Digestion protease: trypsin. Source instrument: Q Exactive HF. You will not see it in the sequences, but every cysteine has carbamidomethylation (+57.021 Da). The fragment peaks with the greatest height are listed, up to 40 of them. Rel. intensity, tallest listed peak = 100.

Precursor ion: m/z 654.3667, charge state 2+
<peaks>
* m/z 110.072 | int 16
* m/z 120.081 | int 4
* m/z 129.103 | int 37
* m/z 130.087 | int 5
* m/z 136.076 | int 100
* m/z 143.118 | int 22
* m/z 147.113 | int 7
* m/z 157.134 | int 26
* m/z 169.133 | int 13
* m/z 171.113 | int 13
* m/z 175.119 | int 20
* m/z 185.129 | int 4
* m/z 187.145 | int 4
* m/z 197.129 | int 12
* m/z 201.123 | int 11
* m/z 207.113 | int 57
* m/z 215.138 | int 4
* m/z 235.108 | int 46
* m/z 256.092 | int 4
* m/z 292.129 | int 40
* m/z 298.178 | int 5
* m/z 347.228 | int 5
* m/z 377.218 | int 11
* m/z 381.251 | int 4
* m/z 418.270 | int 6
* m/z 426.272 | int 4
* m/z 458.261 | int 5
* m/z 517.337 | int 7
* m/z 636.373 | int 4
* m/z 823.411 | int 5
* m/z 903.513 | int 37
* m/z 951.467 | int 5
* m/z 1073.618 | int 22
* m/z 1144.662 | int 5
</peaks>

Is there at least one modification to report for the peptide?
Nope.

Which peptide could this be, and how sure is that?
{"YAGLGDTIVATVK": "almost certain"}

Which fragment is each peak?
147.113	y1
347.228	y3
418.270	y4
517.337	y5
903.513	y9
1073.618	y11
1144.662	y12
235.108	b2
292.129	b3
129.103	y1-H2O
130.087	y1-NH3
207.113	a2
143.118	int(GL-CO)
171.113	int(GL)
187.145	int(TI-CO)
197.129	int(TI-H2O)
201.123	int(TV)
215.138	int(TI)
136.076	immonium Y

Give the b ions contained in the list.
b2 and b3.

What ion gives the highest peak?
m/z: 136.076 | Ion: immonium Y | Description: the immonium ion of tyrosine